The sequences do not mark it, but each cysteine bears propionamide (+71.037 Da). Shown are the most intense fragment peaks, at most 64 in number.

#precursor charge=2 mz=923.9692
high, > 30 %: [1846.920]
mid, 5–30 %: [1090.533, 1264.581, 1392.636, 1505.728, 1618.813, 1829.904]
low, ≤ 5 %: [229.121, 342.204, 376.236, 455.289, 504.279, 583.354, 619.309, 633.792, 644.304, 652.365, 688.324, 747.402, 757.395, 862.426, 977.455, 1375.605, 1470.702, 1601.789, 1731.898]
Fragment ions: y4 = 504.279 | y5 = 619.309 | y6 = 747.402 | y7 = 862.426 | y8 = 977.455 | y9 = 1090.533 | y10 = 1264.581 | y11 = 1392.636 | y12 = 1505.728 | y13 = 1618.813 | y14 = 1731.898 | b2 = 229.121 | b3 = 342.204 | b4 = 455.289 | b5 = 583.354 | b6 = 757.395 | y11-NH3 = 1375.605 | y11-NH3²⁺ = 688.324 | y13-NH3 = 1601.789 | precursor = 1846.920
Proposed sequence: DLILQCLDDKDESIR [almost certain]
Modified residues: only the fixed ones
Intensity explained: 94%
Bond coverage: 11 of 14
Protein's organism: Homo sapiens
Order taken from the database: E12-R15

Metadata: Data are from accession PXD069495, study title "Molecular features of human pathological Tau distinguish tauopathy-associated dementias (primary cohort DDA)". The sample was obtained from Homo sapiens. The sample: material: cerebral cortex; clinical group: Alzheimer disease; extract: sarkosyl-insoluble fraction. The peptides come from proteins digested with trypsin. Measurements were performed with timsTOF Pro as the instrument.